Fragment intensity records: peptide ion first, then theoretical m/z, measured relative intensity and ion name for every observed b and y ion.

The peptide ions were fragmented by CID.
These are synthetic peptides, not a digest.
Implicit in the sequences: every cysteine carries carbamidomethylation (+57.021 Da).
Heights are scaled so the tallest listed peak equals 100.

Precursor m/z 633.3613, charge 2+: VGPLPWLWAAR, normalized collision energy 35
-----
254.150 : 5 (b3)
317.193 : 2 (y3)
367.234 : 12 (b4)
450.248 : 12 (y7²⁺)
464.287 : 2 (b5)
503.272 : 7 (y4)
555.316 : 37 (y9²⁺)
583.827 : 14 (y10²⁺)
616.357 : 4 (y5)
650.366 : 1 (b6)
763.450 : 4 (b7)
802.436 : 4 (y6)
899.489 : 100 (y7)
949.529 : 3 (b8)
1012.573 : 2 (y8)
1020.567 : 1 (b9)
1091.604 : 1 (b10)
1109.625 : 1 (y9)
-----

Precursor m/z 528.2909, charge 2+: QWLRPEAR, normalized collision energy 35
-----
175.119 : 8 (y1)
246.156 : 85 (y2)
464.262 : 10 (y7²⁺)
472.251 : 26 (y4)
584.330 : 8 (b4)
681.383 : 3 (b5)
810.426 : 100 (b6)
881.463 : 10 (b7)
-----

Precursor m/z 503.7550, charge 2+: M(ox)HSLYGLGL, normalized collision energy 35
-----
189.123 : 45 (y2)
285.102 : 1 (b2)
302.207 : 5 (y3)
359.229 : 12 (y4)
372.134 : 1 (b3)
409.697 : 11 (b7²⁺)
438.208 : 39 (b8²⁺)
485.218 : 12 (b4)
522.292 : 9 (y5)
648.281 : 20 (b5)
705.302 : 9 (b6)
818.387 : 100 (b7)
875.408 : 25 (b8)
-----

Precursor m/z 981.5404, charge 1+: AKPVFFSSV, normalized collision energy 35
-----
396.261 : 4 (b4)
439.219 : 2 (y4)
543.329 : 9 (b5)
586.287 : 9 (y5)
690.397 : 24 (b6)
777.429 : 23 (b7)
782.408 : 100 (y7)
864.461 : 29 (b8)
910.503 : 2 (y8)
-----

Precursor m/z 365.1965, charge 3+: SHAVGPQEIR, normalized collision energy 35
-----
175.119 : 5 (y1)
209.126 : 1 (y3²⁺)
225.098 : 4 (b2)
226.616 : 6 (b5²⁺)
273.156 : 1 (y4²⁺)
275.143 : 32 (b6²⁺)
288.203 : 27 (y2)
296.135 : 5 (b3)
321.682 : 37 (y5²⁺)
339.172 : 87 (b7²⁺)
350.193 : 32 (y6²⁺)
395.204 : 30 (b4)
399.727 : 5 (y7²⁺)
403.693 : 28 (b8²⁺)
417.246 : 100 (y3)
435.246 : 4 (y8²⁺)
452.225 : 50 (b5)
460.235 : 3 (b9²⁺)
503.775 : 1 (y9²⁺)
545.304 : 18 (y4)
549.278 : 2 (b6)
677.337 : 3 (b7)
-----

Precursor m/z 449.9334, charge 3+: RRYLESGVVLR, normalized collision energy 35
-----
157.108 : 7 (b2²⁺)
175.119 : 35 (y1)
194.139 : 2 (y3²⁺)
238.640 : 5 (b3²⁺)
243.674 : 7 (y4²⁺)
272.184 : 6 (y5²⁺)
288.203 : 18 (y2)
295.182 : 7 (b4²⁺)
313.210 : 4 (b2)
315.700 : 3 (y6²⁺)
359.703 : 62 (b5²⁺)
380.222 : 4 (y7²⁺)
387.271 : 55 (y3)
403.219 : 16 (b6²⁺)
431.730 : 26 (b7²⁺)
436.764 : 5 (y8²⁺)
481.264 : 42 (b8²⁺)
486.340 : 17 (y4)
530.799 : 100 (b9²⁺)
543.361 : 41 (y5)
587.341 : 44 (b10²⁺)
589.357 : 4 (b4)
596.346 : 31 (y10²⁺)
630.393 : 59 (y6)
718.399 : 1 (b5)
759.436 : 8 (y7)
872.520 : 3 (y8)
961.521 : 2 (b8)
1035.583 : 3 (y9)
1060.590 : 2 (b9)
-----

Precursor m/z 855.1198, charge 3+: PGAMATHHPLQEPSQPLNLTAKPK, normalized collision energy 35
-----
244.166 : 3 (y2)
329.218 : 2 (y6²⁺)
357.159 : 3 (b4)
372.261 : 4 (y3)
428.196 : 6 (b5)
443.298 : 2 (y4)
450.711 : 3 (b9²⁺)
491.308 : 9 (y9²⁺)
507.253 : 9 (b10²⁺)
529.244 : 3 (b6)
544.345 : 11 (y5)
555.338 : 2 (y10²⁺)
571.282 : 34 (b11²⁺)
598.854 : 4 (y11²⁺)
635.803 : 81 (b12²⁺)
647.380 : 66 (y12²⁺)
657.429 : 10 (y6)
666.303 : 19 (b7)
684.330 : 17 (b13²⁺)
711.901 : 4 (y13²⁺)
727.846 : 13 (b14²⁺)
771.472 : 13 (y7)
775.930 : 16 (y14²⁺)
791.875 : 94 (b15²⁺)
803.362 : 63 (b8)
832.473 : 7 (y15²⁺)
840.402 : 13 (b16²⁺)
880.999 : 58 (y16²⁺)
884.556 : 5 (y8)
896.944 : 7 (b17²⁺)
900.414 : 3 (b9)
949.528 : 22 (y17²⁺)
953.965 : 11 (b18²⁺)
981.609 : 100 (y9)
1010.507 : 15 (b19²⁺)
1013.499 : 18 (b10)
1018.058 : 25 (y18²⁺)
1061.031 : 7 (b20²⁺)
1068.582 : 11 (y19²⁺)
1096.549 : 28 (b21²⁺)
1104.100 : 21 (y20²⁺)
1109.668 : 11 (y10)
1141.557 : 19 (b11)
1160.597 : 46 (b22²⁺)
1169.620 : 12 (y21²⁺)
1196.700 : 10 (y11)
1205.139 : 3 (y22²⁺)
1209.123 : 5 (b23²⁺)
1233.650 : 9 (y23²⁺)
1270.600 : 55 (b12)
1293.753 : 59 (y12)
1422.795 : 8 (y13)
1454.685 : 1 (b14)
1550.854 : 2 (y14)
1582.743 : 4 (b15)
1760.990 : 2 (y16)
-----

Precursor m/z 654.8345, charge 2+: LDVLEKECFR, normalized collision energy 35
-----
229.118 : 4 (b2)
322.187 : 6 (y2)
328.187 : 14 (b3)
370.181 : 5 (y5²⁺)
414.229 : 5 (b7²⁺)
434.703 : 4 (y6²⁺)
441.271 : 19 (b4)
482.218 : 20 (y3)
491.245 : 18 (y7²⁺)
494.244 : 2 (b8²⁺)
540.779 : 100 (y8²⁺)
567.779 : 4 (b9²⁺)
570.313 : 12 (b5)
598.292 : 21 (y9²⁺)
611.261 : 63 (y4)
698.408 : 1 (b6)
739.356 : 37 (y5)
827.451 : 4 (b7)
868.398 : 40 (y6)
981.482 : 19 (y7)
987.482 : 1 (b8)
1080.551 : 3 (y8)
1134.550 : 2 (b9)
-----